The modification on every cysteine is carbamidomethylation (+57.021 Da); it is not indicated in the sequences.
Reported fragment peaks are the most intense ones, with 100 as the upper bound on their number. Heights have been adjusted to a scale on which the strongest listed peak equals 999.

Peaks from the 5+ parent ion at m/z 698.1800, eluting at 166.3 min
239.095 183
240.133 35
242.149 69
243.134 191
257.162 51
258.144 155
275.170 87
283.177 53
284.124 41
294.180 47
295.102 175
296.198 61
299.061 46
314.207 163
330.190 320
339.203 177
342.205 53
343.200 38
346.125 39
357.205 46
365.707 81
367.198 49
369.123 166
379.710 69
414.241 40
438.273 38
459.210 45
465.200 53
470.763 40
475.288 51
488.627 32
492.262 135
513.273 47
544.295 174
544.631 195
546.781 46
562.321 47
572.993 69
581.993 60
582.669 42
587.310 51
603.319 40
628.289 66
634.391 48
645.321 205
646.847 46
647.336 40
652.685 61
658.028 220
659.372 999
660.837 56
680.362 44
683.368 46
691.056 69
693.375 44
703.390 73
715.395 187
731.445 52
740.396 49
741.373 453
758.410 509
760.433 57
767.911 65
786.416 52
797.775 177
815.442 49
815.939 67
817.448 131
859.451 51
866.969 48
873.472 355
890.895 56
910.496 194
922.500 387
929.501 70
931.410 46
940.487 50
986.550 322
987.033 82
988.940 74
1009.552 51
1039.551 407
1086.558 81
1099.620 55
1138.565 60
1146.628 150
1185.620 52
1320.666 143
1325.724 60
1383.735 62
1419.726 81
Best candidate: (+43.01)-KKTDELPQLVTLPHPNLHGPEILDVPSTVQK (90%)
PTMs: carbamylation on the N-terminus | Elemental formula: C156H256N42O48 | Monoisotopic mass: 3485.8882 Da | Precursor mass error: -7.0 ppm | Share of listed intensity explained: 61% | Source protein: Fibronectin (FN1, P02751) | Organism: Homo sapiens
Fragment matches: 242.149 = QL internal, 243.134 = EL internal, 257.162 = y2-H2O, 258.144 = y2-NH3, 275.170 = y2, 283.177 = b2-NH3, 284.124 = GPE internal, 296.198 = LVT-H2O internal, 314.207 = LVT internal, 330.190 = y6(2+), 339.203 = LPQ internal, 342.205 = ILD internal, 346.125 = TDE internal, 379.710 = b6(2+), 438.273 = PQLV internal, 459.210 = TDEL internal, 475.288 = y4, 492.262 = b8(2+), 562.321 = y5, 628.289 = b5-NH3, 645.321 = b5, 659.372 = y6, 683.368 = y13-NH3(2+), 693.375 = y19(3+), 740.396 = b6-H2O, 741.373 = b6-NH3, 758.410 = b6, 797.775 = y22(3+), 873.472 = y8, 910.496 = b24(3+), 922.500 = y17(2+), 986.550 = y9, 1039.551 = y19(2+), 1099.620 = y10, 1146.628 = y21(2+), 1185.620 = b21-H2O(2+), 1325.724 = y12

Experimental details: This sample is of Homo sapiens origin. Extracellular matrix remodelling in varicose saphenous veins was compared with normal saphenous veins using proteomics. ECM proteins were sequentially extracted with NaCl and guanidine hydrochloride from tissue of six patients per group. Sample details: material: saphenous vein tissue; clinical group: normal saphenous vein; extract: 4 M guanidine hydrochloride extract. Protease for the digest: trypsin. Ions fragmented via HCD.